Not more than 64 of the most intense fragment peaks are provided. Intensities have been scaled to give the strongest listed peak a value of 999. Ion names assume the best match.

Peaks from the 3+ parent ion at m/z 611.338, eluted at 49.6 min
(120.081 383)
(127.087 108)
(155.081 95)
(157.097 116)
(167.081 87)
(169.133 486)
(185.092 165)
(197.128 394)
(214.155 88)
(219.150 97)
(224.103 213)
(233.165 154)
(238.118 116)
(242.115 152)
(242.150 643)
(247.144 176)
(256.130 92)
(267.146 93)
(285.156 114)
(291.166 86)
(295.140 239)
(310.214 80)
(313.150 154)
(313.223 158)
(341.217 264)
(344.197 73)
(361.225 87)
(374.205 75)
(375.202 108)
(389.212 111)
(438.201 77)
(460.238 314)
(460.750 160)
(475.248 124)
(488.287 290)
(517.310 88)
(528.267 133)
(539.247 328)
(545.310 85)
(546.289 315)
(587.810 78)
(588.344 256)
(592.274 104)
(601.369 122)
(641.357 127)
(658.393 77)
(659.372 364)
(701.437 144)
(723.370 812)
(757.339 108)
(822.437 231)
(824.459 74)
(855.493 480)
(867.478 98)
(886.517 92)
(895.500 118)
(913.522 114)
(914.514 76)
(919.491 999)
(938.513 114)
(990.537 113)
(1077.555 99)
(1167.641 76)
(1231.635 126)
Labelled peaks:
291.166: y(3)
438.201: y(4)
539.247: y(5)
723.370: y(7)
822.437: y(8)
919.491: y(9)
990.537: y(10)
1077.555: y(11)
587.810: y(12)²⁺
1231.635: y(13)
242.150: b(3)
341.217: b(4)
488.287: b(5)
601.369: b(6)
658.393: b(7)
913.522: b(10)
374.205: y(4)-CH4SO
475.248: y(5)-CH4SO
546.289: y(6)-CH4SO
592.274: y(6)-H2O
659.372: y(7)-CH4SO
855.493: y(9)-CH4SO
1167.641: y(13)-CH4SO
824.459: b(9)-H2O
895.500: b(10)-H2O
214.155: a(3)
313.223: a(4)
127.087: internal-GP-CO
155.081: internal-GP
157.097: internal-PS-CO
167.081: internal-PS-H2O
169.133: internal-PV-CO
185.092: internal-PS
197.128: internal-PV
219.150: internal-VF-CO
224.103: internal-GPS-H2O
238.118: internal-PSA-H2O
242.115: internal-GPS
247.144: internal-VF
256.130: internal-PSA
310.214: internal-PVI
313.150: internal-GPSA
120.081: Imm-F
Proposed sequence: AGIVFIGPSAPVIATM[Oxidation]GSK (confident)
Modifications: oxidation on M16
Chemical formula: C83H138N20O24S
Calculated monoisotopic mass: 1830.9914 Da
Explained intensity: 77%
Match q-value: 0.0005
Source protein: Biotin carboxylase (lpg2664, Q5ZS55)

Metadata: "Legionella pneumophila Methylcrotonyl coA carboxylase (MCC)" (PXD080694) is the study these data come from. Species listed for the study: Legionella pneumophila subsp. pneumophila and Legionella pneumophila subsp. pneumophila str. Philadelphia 1. The sample: strain: Philadelphia 1 (ATCC 33152); extract: StrepXT affinity purification, SDS-PAGE gel band. Digestion was done with trypsin. The peptides were measured on Orbitrap Exploris 240.